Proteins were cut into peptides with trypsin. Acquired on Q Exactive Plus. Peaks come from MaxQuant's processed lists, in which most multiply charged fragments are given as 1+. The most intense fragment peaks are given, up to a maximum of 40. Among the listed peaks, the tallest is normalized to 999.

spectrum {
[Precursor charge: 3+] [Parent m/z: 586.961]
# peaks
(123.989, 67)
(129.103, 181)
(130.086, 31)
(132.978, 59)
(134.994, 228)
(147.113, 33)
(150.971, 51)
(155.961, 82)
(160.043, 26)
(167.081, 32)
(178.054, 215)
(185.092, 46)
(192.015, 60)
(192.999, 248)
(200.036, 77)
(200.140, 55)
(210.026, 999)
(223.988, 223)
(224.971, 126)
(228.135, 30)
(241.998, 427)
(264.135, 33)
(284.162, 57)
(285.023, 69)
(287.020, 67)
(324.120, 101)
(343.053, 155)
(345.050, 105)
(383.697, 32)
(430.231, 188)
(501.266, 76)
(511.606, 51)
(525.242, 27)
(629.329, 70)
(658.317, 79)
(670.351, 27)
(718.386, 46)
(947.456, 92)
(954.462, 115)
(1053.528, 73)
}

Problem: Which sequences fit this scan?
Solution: [-17.0265]-QDPPSVVVTSHQAPGEK
Confidence: 99%

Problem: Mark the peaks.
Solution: 129.103 (y1-H2O), 130.086 (y1-NH3), 147.113 (y1), 324.120 (b3), 383.697 (y7^2), 430.231 (y4), 501.266 (y5), 511.606 (y15^3), 629.329 (y6), 718.386 (y14^2), 954.462 (y9), 1053.528 (y10)